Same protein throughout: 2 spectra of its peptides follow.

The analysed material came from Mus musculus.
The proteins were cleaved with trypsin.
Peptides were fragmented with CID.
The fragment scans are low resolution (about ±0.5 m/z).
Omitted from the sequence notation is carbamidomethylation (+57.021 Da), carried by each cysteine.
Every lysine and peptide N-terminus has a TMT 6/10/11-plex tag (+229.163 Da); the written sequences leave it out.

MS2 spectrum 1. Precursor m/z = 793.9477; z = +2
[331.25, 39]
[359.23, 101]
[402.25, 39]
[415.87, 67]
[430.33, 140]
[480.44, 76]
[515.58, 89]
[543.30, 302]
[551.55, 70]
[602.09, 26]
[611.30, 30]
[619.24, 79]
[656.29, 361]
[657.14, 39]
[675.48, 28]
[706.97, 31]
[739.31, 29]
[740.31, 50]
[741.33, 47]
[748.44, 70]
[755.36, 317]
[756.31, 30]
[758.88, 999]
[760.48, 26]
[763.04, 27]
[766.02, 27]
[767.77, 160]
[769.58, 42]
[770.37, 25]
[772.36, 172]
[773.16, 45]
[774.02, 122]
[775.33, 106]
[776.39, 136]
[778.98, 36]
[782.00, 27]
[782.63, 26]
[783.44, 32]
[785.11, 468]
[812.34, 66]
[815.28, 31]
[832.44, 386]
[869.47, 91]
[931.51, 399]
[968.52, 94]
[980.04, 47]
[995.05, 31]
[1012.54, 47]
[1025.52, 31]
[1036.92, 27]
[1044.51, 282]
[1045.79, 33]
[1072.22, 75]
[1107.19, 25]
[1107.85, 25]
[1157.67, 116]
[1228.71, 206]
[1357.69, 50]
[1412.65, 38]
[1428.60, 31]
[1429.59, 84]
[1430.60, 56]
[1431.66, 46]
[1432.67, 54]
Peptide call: EALIVGGVGCNLR
Confidence: 0.99
Also possible: -
Assignments: 785.11 [precursor-H2O++] | 931.51 [y9] | 832.44 [y8] | 656.29 [b4] | 755.36 [b5] | 543.30 [b3] | 1044.51 [y10] | 1228.71 [y12] | 430.33 [b2] | 1157.67 [y11] | 775.33 [y7] | 359.23 [b1] | 968.52 [b8] | 869.47 [b7] | 619.24 [y5] | 812.34 [b6] | 331.25 [a1] | 657.14 [b4 isotope] | 1412.65 [b12] | 815.28 [y8-NH3] | 1025.52 [b9] | 756.31 [b5 isotope]

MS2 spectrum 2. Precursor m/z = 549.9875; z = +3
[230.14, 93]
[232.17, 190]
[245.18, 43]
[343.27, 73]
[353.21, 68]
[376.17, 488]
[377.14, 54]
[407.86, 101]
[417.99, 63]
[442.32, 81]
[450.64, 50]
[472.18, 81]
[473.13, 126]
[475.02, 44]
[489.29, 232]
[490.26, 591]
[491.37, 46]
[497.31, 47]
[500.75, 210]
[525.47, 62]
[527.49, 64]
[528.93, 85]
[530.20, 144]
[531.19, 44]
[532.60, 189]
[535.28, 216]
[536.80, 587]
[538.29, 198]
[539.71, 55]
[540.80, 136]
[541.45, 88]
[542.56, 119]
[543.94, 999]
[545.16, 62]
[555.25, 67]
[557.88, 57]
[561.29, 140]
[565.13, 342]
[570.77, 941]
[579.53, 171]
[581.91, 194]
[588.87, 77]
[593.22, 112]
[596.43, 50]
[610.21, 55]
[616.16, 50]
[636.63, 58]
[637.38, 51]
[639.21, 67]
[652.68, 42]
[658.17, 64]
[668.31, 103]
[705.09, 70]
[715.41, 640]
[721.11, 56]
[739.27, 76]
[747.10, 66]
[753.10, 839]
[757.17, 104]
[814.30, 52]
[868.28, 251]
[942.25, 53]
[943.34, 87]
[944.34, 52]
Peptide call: PAVLGFEGSANK
Confidence: 0.99
Also possible: -
Assignments: 543.94 [precursor-H2O+++] | 570.77 [b10-H2O++] | 490.26 [y2] | 376.17 [y1] | 535.28 [b9-H2O++] | 500.75 [b8++] | 561.29 [y3] | 407.86 [b6++] | 943.34 [b7] | 472.18 [b7++ or y2-H2O] | 377.14 [y1 isotope] | 944.34 [b7 isotope] | 497.31 [b3]

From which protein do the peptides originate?
tRNA N6-adenosine threonylcarbamoyltransferase (Osgep, Q8BWU5).

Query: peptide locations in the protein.
PAVLGFEGSANK (2-13), EALIVGGVGCNLR (256-268).

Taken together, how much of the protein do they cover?
25 of 335 amino acid residues (7%).